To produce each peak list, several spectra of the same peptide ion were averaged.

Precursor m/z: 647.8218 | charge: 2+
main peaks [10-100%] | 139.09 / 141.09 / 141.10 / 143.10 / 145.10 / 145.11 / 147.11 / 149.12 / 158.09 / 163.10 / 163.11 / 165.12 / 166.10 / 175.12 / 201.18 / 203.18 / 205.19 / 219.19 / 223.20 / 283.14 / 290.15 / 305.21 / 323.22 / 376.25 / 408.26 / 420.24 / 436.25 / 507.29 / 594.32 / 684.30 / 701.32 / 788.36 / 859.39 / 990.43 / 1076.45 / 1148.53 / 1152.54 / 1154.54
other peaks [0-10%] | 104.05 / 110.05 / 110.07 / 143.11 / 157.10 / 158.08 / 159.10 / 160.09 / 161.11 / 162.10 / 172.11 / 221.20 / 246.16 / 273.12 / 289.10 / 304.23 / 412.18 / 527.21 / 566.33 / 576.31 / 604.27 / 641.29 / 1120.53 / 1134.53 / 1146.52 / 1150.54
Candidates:
- (itraq8)-MASPGQEDR (confidence 0.99)
Modifications: an iTRAQ 8-plex tag on the N-terminus; Chemical formula: C45[13C]7H87N16[15N]O19S; Monoisotopic mass: 1293.6290 Da; Matched intensity: 39%; Bonds covered: 6 of 8
Ions assigned: 104.05 is imm(M), 158.09 is y1-NH3, 175.12 is y1, 273.12 is y2-NH3, 283.14 is internal PGQ, 290.15 is y2, 305.21 is whole tag, 408.26 is a1, 412.18 is internal PGQE, 436.25 is b1, 507.29 is b2, 527.21 is internal PGQED, 566.33 is a3, 576.31 is b3-H2O, 594.32 is b3, 604.27 is y5, 684.30 is y6-NH3, 701.32 is y6, 788.36 is y7, 859.39 is y8, 1120.53 is b8

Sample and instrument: Material from Escherichia coli was analysed. Peptide fragmentation: HCD.